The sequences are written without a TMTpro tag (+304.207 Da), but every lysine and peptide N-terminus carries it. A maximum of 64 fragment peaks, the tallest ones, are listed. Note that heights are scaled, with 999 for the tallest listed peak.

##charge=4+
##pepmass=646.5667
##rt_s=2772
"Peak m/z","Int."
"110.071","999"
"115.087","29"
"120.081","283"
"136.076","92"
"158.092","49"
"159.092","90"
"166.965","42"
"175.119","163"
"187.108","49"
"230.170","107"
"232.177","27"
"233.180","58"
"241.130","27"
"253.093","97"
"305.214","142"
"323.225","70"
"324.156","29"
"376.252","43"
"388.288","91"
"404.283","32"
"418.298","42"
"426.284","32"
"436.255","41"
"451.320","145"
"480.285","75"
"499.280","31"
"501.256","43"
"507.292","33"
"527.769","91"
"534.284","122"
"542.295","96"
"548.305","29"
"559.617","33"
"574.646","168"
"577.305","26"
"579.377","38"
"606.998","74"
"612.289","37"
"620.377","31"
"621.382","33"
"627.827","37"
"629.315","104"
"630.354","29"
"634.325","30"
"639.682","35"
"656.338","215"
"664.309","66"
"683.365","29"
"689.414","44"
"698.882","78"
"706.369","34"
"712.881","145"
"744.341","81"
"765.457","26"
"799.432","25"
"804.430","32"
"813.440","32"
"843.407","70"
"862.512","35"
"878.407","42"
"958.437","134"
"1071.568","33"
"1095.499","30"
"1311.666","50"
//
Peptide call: GREMFEVTGLHDVDQGWM(ox)R
Match probability: 90%
Theoretical neutral mass: 2582.2331 Da
Intensity explained: 56%
Cleavages seen: 7 of 18
Source protein: Chitinase domain-containing protein 1 (CHID1, Q9BWS9)
Protein positions: 117-135
Protein's organism: Homo sapiens
Neutral mass: 2582.238 Da
Residues the ladder does not order: G1-E6, H11-D12, V13-M18
Peaks accounted for: 110.071 -> H immonium, 120.081 -> F immonium, 158.092 -> y1-NH3, 159.092 -> W immonium, 175.119 -> y1, 253.093 -> internal HD, 305.214 -> intact tag, 501.256 -> y4-CH4SO, 527.769 -> b6^2+, 559.617 -> b12^3+, 577.305 -> b7^2+, 627.827 -> b8^2+, 629.315 -> y5-CH4SO, 630.354 -> b3-NH3, 656.338 -> b9^2+, 712.881 -> b10^2+, 744.341 -> y6-CH4SO, 843.407 -> y7-CH4SO, 958.437 -> y8-CH4SO, 1095.499 -> y9-CH4SO, 1311.666 -> b9

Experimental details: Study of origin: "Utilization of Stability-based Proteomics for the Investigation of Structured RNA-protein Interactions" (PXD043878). Sample species: Homo sapiens. enzyme=trypsin. Fragmentation was carried out by HCD, with Orbitrap Exploris 480 as the instrument.